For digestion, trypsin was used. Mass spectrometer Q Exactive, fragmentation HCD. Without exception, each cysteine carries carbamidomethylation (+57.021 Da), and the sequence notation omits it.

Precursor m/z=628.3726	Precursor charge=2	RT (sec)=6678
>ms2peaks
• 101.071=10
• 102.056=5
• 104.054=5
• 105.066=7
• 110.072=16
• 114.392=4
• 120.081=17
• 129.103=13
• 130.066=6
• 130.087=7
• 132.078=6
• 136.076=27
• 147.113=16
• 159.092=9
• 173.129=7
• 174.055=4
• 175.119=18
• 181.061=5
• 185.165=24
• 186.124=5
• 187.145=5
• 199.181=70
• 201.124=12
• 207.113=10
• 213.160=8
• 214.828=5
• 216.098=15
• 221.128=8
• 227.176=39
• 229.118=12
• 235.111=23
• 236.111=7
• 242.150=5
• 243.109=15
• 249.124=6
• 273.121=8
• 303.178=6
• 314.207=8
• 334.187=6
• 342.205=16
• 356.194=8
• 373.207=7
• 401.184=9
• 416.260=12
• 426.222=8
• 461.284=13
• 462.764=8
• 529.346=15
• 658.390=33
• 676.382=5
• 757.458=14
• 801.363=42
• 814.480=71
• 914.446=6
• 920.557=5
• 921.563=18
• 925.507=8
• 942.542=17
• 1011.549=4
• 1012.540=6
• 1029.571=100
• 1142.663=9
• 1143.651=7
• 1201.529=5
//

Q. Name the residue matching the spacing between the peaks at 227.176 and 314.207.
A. It works out to 87.031, which fits serine (S) (residue mass 87.032).

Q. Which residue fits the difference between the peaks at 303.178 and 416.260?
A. The residue matching the gap of 113.082 is leucine or isoleucine (L/I), residue mass 113.084.

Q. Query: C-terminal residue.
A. R, arginine.

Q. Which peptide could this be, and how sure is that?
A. ILSQGVEILQR (99%)

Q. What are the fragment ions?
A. [(101.071, "immonium Q"), (102.056, "immonium E"), (173.129, "int(LS-CO)"), (175.119, "y1"), (199.181, "a2"), (201.124, "int(LS)"), (216.098, "int(SQ)"), (227.176, "b2"), (229.118, "int(VE)"), (242.150, "int(LQ)"), (273.121, "int(SQG)"), (303.178, "y2"), (314.207, "b3"), (342.205, "int(VEI)"), (416.260, "y3"), (462.764, "y8-H2O 2+"), (529.346, "y4"), (658.390, "y5"), (757.458, "y6"), (814.480, "y7"), (925.507, "y8-NH3"), (942.542, "y8"), (1012.540, "y9-NH3"), (1029.571, "y9"), (1142.663, "y10")]

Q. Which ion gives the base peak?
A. m/z 1029.571 = y9; the last 9 residues (SQGVEILQR), charge 1+.

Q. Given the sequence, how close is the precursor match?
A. m/z (calc) = 628.3721; error = +0.8 ppm.

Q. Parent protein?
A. Fanconi-associated nuclease (FAN1, A0A3Q2UDF6, Gallus gallus), residues 679 to 689.